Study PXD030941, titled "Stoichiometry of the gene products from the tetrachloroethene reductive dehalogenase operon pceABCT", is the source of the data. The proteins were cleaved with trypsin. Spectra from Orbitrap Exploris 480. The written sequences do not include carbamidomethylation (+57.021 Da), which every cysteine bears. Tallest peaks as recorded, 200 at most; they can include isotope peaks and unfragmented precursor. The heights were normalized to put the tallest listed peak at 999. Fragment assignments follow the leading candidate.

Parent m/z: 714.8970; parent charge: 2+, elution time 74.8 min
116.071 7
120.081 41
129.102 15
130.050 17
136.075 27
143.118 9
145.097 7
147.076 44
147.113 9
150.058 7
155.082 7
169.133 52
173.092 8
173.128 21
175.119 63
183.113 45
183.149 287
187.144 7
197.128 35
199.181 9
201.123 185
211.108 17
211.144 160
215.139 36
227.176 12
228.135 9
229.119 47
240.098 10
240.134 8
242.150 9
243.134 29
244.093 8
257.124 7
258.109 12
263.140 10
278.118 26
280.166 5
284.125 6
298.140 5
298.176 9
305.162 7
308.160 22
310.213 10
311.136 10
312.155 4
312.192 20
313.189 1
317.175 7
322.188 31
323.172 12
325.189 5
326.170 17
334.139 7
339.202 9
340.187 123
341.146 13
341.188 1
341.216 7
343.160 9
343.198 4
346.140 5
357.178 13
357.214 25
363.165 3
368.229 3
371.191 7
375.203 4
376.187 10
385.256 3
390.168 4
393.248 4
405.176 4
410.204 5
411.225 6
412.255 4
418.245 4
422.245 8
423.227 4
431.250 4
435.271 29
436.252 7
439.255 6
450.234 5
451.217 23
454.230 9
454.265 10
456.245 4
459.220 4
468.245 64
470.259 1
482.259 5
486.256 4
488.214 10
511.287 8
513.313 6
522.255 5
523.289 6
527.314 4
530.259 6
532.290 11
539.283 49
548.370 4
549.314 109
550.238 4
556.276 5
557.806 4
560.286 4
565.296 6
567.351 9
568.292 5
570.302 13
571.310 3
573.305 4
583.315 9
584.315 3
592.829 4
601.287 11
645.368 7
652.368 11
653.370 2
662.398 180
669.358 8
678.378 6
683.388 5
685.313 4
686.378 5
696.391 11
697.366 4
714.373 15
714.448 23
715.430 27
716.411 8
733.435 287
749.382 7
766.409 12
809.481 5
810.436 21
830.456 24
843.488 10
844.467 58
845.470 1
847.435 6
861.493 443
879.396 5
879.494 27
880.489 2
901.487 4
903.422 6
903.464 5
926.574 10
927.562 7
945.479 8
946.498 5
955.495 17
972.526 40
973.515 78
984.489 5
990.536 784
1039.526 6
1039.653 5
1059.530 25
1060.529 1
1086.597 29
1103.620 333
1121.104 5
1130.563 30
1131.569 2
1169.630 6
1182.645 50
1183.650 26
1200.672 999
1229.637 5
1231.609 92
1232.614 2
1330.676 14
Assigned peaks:
175.119 y1 +R
322.188 y2 +F
435.271 y3 +L
549.314 y4 +N
662.398 y5 +L
733.435 y6 +A
861.493 y7 +Q
431.250 y7 2+
990.536 y8 +E
1103.620 y9 +L
1200.672 y10 +P
229.119 b2 +EV
326.170 b3 +P
439.255 b4 +L
568.292 b5 +E
305.162 y2-NH3
418.245 y3-NH3
532.290 y4-NH3
645.368 y5-NH3
844.467 y7-NH3
972.526 y8-H2O
973.515 y8-NH3
1086.597 y9-NH3
211.108 b2-H2O
308.160 b3-H2O
749.382 b7-H2O
201.123 a2
298.176 a3
169.133 internal VP-CO
183.149 internal PL-CO
197.128 internal VP
211.144 internal PL
215.139 internal LE-CO
228.135 internal LN
240.098 internal EQ-H2O
243.134 internal LE
258.109 internal EQ
310.213 internal VPL
313.189 internal QAL
340.187 internal PLE
341.216 internal LNL
371.191 internal LEQ
375.203 internal NLF
412.255 internal ALNL
468.245 internal PLEQ
539.283 internal PLEQA
652.368 internal PLEQAL
120.081 Imm-F
341.188 internal PLE isotope
653.370 internal PLEQAL isotope
845.470 y7-NH3 isotope
Ranking:
1. EVPLEQALNLFR, probability 0.99
Precursor mass error: +1.5 ppm
Matched intensity: 79%
Cleavages seen: 10 of 11
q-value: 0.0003
Order not shown by the fragments: E1-V2